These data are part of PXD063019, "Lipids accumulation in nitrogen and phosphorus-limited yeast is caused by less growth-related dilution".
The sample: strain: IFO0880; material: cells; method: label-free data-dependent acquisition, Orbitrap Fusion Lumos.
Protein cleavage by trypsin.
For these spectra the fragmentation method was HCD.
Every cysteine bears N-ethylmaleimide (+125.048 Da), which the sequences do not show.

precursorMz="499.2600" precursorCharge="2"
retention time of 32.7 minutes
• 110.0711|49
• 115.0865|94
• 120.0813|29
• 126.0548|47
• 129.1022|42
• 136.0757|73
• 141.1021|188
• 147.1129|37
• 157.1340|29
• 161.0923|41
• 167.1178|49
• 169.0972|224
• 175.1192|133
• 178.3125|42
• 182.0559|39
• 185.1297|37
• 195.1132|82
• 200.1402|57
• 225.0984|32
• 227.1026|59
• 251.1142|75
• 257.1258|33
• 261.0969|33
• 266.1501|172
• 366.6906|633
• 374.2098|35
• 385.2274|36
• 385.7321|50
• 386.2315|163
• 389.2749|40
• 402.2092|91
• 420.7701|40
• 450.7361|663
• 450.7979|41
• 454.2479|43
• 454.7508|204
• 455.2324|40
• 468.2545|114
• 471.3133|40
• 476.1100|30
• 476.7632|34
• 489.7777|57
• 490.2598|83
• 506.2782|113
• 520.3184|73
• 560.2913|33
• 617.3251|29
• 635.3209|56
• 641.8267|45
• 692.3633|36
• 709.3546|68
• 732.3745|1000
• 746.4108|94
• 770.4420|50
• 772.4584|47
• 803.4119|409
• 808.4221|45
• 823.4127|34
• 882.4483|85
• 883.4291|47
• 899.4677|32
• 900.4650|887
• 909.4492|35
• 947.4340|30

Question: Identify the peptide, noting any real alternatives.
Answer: PPAPETVMR
Assignment confidence: 0.99
Other possibilities: none in contention

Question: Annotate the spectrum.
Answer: y6 732.37, y8 900.47, y8++ 450.74, y6++ 366.69, y7 803.41, PA internal 169.10, PA-CO internal 141.10, b3 266.15, y1 175.12, y4 506.28, y7++ 402.21, y8-H2O 882.45, prec-H2O++ 490.26, b2 195.11, PE internal 227.10, y5 635.32, a2 167.12, b7 692.36, b8 823.41

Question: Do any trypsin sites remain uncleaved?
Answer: Zero missed sites.